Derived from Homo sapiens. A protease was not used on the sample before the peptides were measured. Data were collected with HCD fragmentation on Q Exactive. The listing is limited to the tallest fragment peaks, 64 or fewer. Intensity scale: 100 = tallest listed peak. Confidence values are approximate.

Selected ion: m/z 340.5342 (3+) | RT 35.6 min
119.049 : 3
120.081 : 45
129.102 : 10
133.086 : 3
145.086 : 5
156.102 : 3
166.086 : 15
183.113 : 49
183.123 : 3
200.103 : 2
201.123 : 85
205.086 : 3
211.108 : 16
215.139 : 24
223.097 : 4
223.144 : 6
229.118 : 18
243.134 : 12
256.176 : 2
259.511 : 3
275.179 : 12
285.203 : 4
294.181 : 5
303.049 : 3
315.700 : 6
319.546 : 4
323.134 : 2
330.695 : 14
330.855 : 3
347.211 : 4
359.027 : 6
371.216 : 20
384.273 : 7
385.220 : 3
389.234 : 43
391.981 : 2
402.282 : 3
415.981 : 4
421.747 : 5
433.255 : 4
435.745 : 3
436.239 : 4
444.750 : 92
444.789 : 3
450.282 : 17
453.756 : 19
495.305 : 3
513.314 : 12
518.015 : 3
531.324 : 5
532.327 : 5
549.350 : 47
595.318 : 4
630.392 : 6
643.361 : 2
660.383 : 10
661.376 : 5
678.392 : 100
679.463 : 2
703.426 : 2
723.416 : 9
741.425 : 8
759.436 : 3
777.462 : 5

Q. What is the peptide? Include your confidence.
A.
#1 IEVEVRKF (prob. 99%)

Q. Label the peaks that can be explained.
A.
imm F: 120.08
y1+: 166.09
internal-EV-CO: 201.12
internal-EV-H2O: 211.11
a2+: 215.14
internal-EV: 229.12
b2+: 243.13
internal-VR: 256.18
y4++: 275.18
internal-RK: 285.20
y2+: 294.18
y5-H2O++: 330.70
internal-VRK: 384.27
internal-EVR: 385.22
y6++: 389.23
y3-NH3+: 433.26
y7-H2O++: 444.75
y3+: 450.28
y7++: 453.76
internal-EVRK: 513.31
y4-NH3+: 532.33
y4+: 549.35
y5-H2O+: 660.38
y5+: 678.39
y6+: 777.46